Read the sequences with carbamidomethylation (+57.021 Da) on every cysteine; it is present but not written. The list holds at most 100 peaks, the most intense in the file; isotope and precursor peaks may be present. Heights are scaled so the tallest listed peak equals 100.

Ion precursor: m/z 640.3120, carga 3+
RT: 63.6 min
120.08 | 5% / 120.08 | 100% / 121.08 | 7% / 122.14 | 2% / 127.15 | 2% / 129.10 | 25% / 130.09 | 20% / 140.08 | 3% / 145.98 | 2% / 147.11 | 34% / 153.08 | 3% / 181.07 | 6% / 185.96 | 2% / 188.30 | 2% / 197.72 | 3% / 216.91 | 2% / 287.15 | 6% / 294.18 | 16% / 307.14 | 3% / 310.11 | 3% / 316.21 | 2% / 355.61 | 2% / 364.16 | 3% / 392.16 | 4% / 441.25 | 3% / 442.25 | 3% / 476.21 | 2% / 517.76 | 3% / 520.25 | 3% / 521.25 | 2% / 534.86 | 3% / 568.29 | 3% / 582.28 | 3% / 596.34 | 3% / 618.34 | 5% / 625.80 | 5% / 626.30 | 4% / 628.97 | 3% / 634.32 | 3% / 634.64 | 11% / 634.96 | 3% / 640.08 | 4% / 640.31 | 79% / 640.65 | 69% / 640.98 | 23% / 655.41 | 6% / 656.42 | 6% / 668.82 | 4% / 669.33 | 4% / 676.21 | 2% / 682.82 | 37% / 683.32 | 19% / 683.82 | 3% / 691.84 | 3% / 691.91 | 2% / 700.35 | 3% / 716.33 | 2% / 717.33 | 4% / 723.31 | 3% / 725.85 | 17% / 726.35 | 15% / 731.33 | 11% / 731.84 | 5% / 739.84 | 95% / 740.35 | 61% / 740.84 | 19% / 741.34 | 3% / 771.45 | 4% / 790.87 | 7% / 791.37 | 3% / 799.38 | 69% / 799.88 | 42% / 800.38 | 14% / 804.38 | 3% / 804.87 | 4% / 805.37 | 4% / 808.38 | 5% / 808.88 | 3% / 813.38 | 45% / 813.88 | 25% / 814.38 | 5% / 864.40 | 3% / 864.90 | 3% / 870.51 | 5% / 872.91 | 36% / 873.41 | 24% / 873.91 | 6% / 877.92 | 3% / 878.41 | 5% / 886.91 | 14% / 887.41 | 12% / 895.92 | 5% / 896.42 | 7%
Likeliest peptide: FRSELMNRESNNFFK (almost certain, 99%)
Molecular formula: C84H127N25O25S
Mass error: -0.7 ppm
Cleavages seen: 10 of 14
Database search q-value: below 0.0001
Order not shown by the fragments: F1-R2, S3-E4, L5-N7
Identified fragments:
m/z 147.11: y1+
m/z 294.18: y2+
m/z 441.25: y3+
m/z 700.35: y11++
m/z 808.38: y13++
m/z 520.25: b4+
m/z 878.41: b7+
m/z 517.76: b8++
m/z 582.28: b9++
m/z 625.80: b10++
m/z 682.82: b11++
m/z 739.84: b12++
m/z 813.38: b13++
m/z 886.91: b14++
m/z 129.10: y1-H2O+
m/z 130.09: y1-NH3+
m/z 691.84: y11-NH3++
m/z 799.38: y13-H2O++
m/z 287.15: b2-NH3+
m/z 731.33: b12-NH3++
m/z 804.38: b13-H2O++
m/z 804.87: b13-NH3++
m/z 877.92: b14-H2O++
m/z 634.32: precursor-H2O+++
m/z 634.64: precursor-NH3+++
m/z 640.31: precursor+++
m/z 120.08: immonium F
m/z 121.08: immonium F M+1
m/z 521.25: b4+ M+1
m/z 626.30: b10++ M+1
m/z 640.65: precursor+++ M+1
m/z 640.98: precursor+++ M+2
m/z 683.32: b11++ M+1
m/z 683.82: b11++ M+2
m/z 731.84: b12-NH3++ M+1
m/z 740.35: b12++ M+1
m/z 740.84: b12++ M+2
m/z 799.88: y13-H2O++ M+1
m/z 800.38: y13-H2O++ M+2
m/z 805.37: b13-NH3++ M+1
m/z 808.88: y13++ M+1
m/z 813.88: b13++ M+1
m/z 814.38: b13++ M+2
m/z 887.41: b14++ M+1

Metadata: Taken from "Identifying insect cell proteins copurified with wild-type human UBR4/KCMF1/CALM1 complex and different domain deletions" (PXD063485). The origin of the sample is Trichoplusia ni. Experimental condition: strain: High Five cells; material: purified recombinant human UBR4/KCMF1/CALM1 complex with copurified insect proteins; extract: HisTrap affinity and size-exclusion purification. Peptides were generated by digestion with trypsin. The peptide ions were fragmented by HCD; the mass spectrometer was Orbitrap Exploris 480.